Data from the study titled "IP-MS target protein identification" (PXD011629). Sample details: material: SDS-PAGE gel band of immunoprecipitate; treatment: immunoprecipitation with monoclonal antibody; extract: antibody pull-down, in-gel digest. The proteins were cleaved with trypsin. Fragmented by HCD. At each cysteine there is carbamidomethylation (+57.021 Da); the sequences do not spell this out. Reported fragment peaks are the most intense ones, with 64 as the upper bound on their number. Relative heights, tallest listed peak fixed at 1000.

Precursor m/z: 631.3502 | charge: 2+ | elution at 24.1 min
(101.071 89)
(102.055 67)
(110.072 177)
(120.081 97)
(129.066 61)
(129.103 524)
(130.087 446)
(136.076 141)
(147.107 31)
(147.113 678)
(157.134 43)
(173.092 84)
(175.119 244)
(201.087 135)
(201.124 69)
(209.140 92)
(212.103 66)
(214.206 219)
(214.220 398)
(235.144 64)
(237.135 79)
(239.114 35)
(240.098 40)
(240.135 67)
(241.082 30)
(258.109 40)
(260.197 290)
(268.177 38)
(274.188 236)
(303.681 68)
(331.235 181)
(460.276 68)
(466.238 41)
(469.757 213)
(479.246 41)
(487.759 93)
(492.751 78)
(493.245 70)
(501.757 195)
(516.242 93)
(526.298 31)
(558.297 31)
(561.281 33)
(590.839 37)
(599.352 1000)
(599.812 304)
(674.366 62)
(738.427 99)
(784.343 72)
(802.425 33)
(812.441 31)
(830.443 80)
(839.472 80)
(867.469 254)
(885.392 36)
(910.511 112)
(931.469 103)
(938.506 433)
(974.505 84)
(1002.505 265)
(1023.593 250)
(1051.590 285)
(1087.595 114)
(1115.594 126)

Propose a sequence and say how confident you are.
KRM[Oxidation]EIQEAIK
Confidence in the match: 99%

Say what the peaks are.
Imm-Q at 101.071 | Imm-E at 102.055 | y1-H2O at 129.103 | y1-NH3 at 130.087 | y1 at 147.113 | y2 at 260.197 | b2-NH3 at 268.177 | y3 at 331.235 | y4 at 460.276 | b7²⁺ at 466.238 | b8-H2O²⁺ at 492.751 | b8-NH3²⁺ at 493.245 | b8²⁺ at 501.757 | b9²⁺ at 558.297 | b4 at 561.281 | p-CH4SO²⁺ at 599.352 | b5 at 674.366 | b6-CH4SO at 738.427 | b6 at 802.425 | b7-CH4SO at 867.469 | b7 at 931.469 | b8-CH4SO at 938.506 | a8 at 974.505 | b8 at 1002.505 | b9-CH4SO at 1051.590 | a9 at 1087.595 | b9 at 1115.594